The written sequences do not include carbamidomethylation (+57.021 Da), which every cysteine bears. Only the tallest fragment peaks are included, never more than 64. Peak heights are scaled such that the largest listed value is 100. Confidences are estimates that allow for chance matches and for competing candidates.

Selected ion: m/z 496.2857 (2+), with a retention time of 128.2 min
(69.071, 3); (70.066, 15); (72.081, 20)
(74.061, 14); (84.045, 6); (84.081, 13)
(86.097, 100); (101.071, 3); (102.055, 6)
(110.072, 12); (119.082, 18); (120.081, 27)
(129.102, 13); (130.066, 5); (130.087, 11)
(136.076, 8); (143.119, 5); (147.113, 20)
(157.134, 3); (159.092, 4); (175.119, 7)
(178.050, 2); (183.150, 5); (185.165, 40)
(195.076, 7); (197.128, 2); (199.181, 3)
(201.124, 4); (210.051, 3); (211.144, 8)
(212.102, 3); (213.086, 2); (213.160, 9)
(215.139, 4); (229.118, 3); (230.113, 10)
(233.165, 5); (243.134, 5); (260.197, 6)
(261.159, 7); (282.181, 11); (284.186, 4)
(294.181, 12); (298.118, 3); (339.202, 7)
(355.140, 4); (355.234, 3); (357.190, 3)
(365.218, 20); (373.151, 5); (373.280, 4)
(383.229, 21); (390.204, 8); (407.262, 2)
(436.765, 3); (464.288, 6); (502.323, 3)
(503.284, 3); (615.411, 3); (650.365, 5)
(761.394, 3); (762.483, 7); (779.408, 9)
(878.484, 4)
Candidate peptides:
1) IVEWGLFK - secure, 99%
PTMs: none | Molecular formula: C50H74N10O11 | Calculated monoisotopic mass: 990.5539 Da | Precursor mass error: +3.0 ppm | Intensity explained: 59% | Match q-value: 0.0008 | From protein: Acyl-coenzyme A oxidase acox-3 (acox-3, Q20992) | Location: 69-76 | Organism: Caenorhabditis elegans | Precursor neutral mass: 990.557 Da | Order not shown by the fragments: none
Ion assignments: 86.097 [L/I immonium]; 185.165 [a2]; 120.081 [F immonium]; 72.081 [V immonium]; 147.113 [y1]; 129.102 [y1-H2O]; 84.081 [K-NH3 immonium]; 294.181 [y2]; 130.087 [y1-NH3]; 779.408 [y6]; 213.160 [b2]; 390.204 [y6++]; 261.159 [internal LF]; 84.045 [E-H2O immonium]; 464.288 [y4]; 102.055 [E immonium]; 233.165 [internal LF-CO]; 373.151 [internal EWG]; 650.365 [y5]; 878.484 [y7]; 355.140 [internal EWG-H2O]; 159.092 [W immonium]; 201.124 [internal VE-CO]; 761.394 [y6-H2O]; 357.190 [internal WGL]; 229.118 [internal VE]; 407.262 [y3]

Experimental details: The study covers Caenorhabditis elegans and Homo sapiens. Digestion enzyme: trypsin. Fragmentation was carried out by HCD, with Q Exactive HF as the instrument.